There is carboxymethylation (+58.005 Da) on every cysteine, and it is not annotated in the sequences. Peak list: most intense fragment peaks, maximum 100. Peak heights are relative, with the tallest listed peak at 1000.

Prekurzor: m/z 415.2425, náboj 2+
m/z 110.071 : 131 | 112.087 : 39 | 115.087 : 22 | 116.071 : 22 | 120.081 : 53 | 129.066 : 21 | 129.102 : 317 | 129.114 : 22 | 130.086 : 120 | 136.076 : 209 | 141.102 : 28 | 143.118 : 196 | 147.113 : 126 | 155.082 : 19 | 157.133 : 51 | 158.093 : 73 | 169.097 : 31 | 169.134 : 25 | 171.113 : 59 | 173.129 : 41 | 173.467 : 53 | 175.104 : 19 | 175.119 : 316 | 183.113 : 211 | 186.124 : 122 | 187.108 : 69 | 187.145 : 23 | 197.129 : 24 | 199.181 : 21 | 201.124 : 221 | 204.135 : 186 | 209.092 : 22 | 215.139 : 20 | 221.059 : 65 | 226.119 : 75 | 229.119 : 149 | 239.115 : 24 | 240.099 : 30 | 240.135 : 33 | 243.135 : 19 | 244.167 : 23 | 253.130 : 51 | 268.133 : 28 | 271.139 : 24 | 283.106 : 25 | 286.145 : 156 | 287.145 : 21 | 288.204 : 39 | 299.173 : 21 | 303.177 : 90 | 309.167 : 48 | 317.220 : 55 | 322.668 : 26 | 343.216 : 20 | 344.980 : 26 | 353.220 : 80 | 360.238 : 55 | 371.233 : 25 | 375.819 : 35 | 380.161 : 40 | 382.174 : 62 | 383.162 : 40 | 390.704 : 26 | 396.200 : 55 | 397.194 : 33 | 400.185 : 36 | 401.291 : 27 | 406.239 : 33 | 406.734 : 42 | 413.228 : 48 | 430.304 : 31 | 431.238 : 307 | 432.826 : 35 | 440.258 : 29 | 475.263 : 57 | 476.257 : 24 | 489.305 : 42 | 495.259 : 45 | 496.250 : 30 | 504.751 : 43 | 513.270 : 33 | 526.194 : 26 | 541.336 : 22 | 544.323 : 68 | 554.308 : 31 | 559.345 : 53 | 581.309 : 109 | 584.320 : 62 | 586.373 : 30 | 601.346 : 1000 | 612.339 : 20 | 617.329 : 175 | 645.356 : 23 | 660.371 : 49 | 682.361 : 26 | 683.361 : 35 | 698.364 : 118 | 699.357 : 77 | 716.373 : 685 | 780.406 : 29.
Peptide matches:
1) [Formyl]-NKELIGK - toss-up
Matched peaks: 129.102 y1-18; 204.135 y2; 147.113 y1; 186.124 y2-18; 130.086 y1-17; 187.108 y2-17; 382.174 b3-18; 317.220 y3; 559.345 y5; 253.130 b2-18; 495.259 b4-18; 406.734 precursor-17^2; 383.162 b3-17; 400.185 b3; 513.270 b4; 406.239 precursor-18^2; 430.304 y4; 496.250 b4-17; 271.139 b2; 541.336 y5-18

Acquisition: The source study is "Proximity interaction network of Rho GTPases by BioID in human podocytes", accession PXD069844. Sample: Homo sapiens. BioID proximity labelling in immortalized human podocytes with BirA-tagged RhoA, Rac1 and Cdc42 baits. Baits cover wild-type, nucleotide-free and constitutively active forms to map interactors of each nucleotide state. Sample details: material: immortalized podocytes, streptavidin pulldown; treatment: BioID bait Rac1; genotype: nucleotide-free mutant. Peptides were produced with trypsin as the protease. Mass spectrometer: Orbitrap Fusion.